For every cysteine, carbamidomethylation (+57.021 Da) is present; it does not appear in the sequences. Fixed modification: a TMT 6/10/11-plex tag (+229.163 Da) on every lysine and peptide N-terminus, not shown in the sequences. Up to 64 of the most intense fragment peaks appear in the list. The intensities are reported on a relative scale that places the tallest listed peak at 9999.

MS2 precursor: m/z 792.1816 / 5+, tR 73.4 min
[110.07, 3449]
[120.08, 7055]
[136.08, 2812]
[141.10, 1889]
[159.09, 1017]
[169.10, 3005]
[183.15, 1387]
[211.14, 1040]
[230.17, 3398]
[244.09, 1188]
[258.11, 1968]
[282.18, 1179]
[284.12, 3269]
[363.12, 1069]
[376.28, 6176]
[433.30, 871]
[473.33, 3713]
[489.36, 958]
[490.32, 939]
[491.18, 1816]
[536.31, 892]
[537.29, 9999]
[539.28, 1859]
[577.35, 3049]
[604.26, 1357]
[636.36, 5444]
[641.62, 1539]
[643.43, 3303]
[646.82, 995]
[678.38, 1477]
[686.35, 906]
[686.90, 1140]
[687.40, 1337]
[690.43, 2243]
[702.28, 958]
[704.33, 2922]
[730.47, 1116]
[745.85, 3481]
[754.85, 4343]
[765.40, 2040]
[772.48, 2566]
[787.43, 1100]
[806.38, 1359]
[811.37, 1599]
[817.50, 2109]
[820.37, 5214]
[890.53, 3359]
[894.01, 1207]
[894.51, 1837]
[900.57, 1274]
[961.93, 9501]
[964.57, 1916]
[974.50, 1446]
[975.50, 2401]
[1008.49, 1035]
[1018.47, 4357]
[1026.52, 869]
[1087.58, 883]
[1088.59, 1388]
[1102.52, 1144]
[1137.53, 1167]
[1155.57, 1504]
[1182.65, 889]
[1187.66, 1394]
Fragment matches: no ion series assigned
Possible peptides: no reliable match
Precursor neutral mass: 3955.872 Da

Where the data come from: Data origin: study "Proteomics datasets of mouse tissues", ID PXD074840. This one is from Mus musculus. Enzyme: trypsin. The peptide ions were fragmented by HCD; the mass spectrometer was Orbitrap Exploris 240.